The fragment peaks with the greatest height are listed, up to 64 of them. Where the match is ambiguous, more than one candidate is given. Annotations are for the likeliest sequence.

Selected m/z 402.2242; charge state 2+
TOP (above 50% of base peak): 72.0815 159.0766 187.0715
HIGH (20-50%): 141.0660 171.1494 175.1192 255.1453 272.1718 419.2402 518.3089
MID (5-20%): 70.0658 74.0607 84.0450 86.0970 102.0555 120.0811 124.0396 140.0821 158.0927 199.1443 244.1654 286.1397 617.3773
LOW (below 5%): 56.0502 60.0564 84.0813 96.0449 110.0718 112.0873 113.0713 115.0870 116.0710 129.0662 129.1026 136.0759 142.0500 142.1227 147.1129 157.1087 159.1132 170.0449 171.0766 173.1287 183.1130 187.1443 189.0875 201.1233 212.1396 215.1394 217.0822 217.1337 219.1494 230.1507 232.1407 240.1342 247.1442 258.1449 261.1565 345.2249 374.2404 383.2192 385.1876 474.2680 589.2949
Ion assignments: 70.0658 Imm-P | 72.0815 Imm-V | 84.0450 Imm-E-18 | 102.0555 Imm-E | 112.0873 Imm-R-17 | 120.0811 Imm-F | 157.1087 y1-18 | 158.0927 y1-17 | 159.0766 a2 | 171.1494 VV-28 internal | 175.1192 y1 | 187.0715 b2 | 199.1443 VV internal | 219.1494 VF-28 internal | 247.1442 VF internal | 255.1453 y2-17 | 258.1449 a3 | 272.1718 y2 | 286.1397 b3 | 419.2402 y3 | 518.3089 y4 | 617.3773 y5
Proposed peptides:
  GEVVFPR (confidence 98%)
PTMs: none; Elemental formula: C37H58N10O10; Monoisotopic mass: 802.4337 Da; From protein: Methylenetetrahydrofolate--tRNA-(uracil-5-)-methyltransferase TrmFO (trmFO, P64234); Taxon: Staphylococcus aureus; Residues whose order the peaks leave open: G1-E2

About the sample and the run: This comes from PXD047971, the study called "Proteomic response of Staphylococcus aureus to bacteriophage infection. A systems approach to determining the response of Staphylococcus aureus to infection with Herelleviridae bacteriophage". The sample was taken from Staphylococcus aureus. The study asks how a phage-resistant clinical Staphylococcus aureus strain of sequence type 239 responds to infection with a Herelleviridae phage. Exponential cultures were either infected with phage vB_SauM-515A1 at MOI 10 or left uninfected for 30 min, in three biological replicates, and analysed by proteomics alongside transcriptomics. Sample conditions: strain: SA191REV (sequence type 239); material: cells; medium: LB. Proteins were digested with trypsin. The instrument in this experiment was Q Exactive HF.